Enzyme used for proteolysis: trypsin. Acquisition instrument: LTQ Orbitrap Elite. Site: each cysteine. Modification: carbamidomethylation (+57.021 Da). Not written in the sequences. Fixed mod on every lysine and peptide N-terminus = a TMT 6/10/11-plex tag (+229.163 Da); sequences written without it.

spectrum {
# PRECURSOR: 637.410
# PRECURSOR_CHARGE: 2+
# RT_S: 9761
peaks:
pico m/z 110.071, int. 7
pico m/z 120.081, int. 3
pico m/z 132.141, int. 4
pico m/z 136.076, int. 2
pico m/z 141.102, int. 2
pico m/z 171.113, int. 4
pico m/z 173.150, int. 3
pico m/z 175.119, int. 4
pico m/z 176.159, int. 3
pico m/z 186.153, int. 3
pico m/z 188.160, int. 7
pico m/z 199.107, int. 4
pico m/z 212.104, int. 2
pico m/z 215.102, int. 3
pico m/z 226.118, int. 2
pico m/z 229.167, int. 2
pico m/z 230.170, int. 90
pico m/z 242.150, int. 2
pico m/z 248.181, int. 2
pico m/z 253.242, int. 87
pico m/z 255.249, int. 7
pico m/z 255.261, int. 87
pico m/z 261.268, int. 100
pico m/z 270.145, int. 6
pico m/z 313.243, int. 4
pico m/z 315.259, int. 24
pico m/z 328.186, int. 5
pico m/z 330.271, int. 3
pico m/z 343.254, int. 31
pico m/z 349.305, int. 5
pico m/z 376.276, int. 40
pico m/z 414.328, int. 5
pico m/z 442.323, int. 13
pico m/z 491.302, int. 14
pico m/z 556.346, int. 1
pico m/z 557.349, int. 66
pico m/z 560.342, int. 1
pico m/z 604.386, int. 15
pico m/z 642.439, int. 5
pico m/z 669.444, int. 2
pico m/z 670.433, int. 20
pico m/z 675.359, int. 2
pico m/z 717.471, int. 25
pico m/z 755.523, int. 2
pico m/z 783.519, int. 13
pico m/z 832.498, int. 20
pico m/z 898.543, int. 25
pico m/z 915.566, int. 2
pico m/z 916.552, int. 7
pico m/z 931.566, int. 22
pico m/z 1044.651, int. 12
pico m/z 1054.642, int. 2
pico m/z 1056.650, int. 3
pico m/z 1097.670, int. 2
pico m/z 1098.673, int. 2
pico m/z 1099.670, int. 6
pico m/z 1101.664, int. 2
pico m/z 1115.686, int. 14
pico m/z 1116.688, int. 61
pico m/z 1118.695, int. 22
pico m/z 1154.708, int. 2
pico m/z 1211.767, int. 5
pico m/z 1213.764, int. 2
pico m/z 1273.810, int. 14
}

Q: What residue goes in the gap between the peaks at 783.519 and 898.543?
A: The gap is 115.024, which matches aspartate (D), residue mass 115.027.

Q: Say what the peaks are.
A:
230.170	cleaved tag
315.259	a1
328.186	internal-VDL
343.254	b1
376.276	y1
414.328	a2
442.323	b2
491.302	y2
557.349	b3
604.386	y3
642.439	a4
670.433	b4
717.471	y4
755.523	a5
783.519	b5
832.498	y5
898.543	b6
931.566	y6
1273.810	prec

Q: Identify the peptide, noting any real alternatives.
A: LVDLLDK [high, 98%]

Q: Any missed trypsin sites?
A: No site was missed.

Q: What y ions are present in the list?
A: y1, y2, y3, y4, y5 and y6.

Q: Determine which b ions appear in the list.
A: b1, b2, b3, b4, b5 and b6.

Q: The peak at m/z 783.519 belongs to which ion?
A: The ion b5 accounts for m/z 783.519: the first 5 residues (LVDLL), charge 1+.